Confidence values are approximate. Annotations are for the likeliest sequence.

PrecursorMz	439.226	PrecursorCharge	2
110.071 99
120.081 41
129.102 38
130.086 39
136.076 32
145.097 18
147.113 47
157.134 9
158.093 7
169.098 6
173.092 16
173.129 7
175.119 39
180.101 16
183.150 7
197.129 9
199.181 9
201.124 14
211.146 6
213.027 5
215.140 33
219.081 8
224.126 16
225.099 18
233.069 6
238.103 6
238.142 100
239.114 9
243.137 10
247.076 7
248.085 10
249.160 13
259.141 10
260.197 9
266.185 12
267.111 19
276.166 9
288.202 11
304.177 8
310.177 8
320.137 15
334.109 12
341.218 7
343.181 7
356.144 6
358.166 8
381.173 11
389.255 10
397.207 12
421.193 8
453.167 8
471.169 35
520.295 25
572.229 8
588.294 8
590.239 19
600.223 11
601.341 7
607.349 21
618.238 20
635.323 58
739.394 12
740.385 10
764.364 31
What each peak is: y1-NH3+ at 158.093; y1+ at 175.119; a2+ at 215.140; b2+ at 243.137; y2-NH3+ at 259.141; y2+ at 276.166; b3+ at 358.166; y3+ at 389.255; y4+ at 520.295; y5+ at 635.323; y6+ at 764.364
Ranked matches: {"LEDMITR": 0.99}
Theoretical neutral mass: 876.4375 Da | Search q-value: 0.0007 | Precursor neutral mass: 876.437 Da

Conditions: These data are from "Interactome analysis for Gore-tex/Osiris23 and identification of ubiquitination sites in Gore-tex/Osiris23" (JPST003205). The specimen is from Drosophila melanogaster. Experimental condition: strain: Schneider 2 (S2) cells; material: cultured cells; medium: Sf-900II serum-free medium. Protein digestion was performed with trypsin.